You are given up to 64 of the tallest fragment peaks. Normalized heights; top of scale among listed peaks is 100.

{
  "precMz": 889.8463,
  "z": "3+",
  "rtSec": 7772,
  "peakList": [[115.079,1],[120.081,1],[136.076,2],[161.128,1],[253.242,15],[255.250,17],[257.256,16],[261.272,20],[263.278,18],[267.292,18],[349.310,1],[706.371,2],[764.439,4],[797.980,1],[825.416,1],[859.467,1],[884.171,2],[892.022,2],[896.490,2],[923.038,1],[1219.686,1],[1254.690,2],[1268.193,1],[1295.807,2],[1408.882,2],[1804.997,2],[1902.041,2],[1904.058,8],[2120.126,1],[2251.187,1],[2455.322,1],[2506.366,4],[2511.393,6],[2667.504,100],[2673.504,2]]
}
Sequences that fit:
1) [TMTpro]-IEYDTFGELK[TMTpro]VPTDK[TMTpro] - probable
Calculated monoisotopic mass: 2666.4989 Da
Precursor mass error: +6.8 ppm
Precursor neutral mass: 2666.517 Da
Residues whose order the peaks leave open: I1-D4, T5-F6, G7-E8, P12-K15
Annotation: 120.081 immonium F, 136.076 immonium Y, 764.439 y4, 797.980 y9(2+), 825.416 b4, 884.171 p-17(3+), 1295.807 y6, 1408.882 y7, 1804.997 b10, 1904.058 b11

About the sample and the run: This one is from Cricetulus griseus. Experimental condition: run type: fraction series; strain: CHO-K1 GS; material: cells; extract: tryptic peptides, high pH reversed-phase fraction; fraction: fraction 3. Enzyme: trypsin. The instrument used was timsTOF Pro.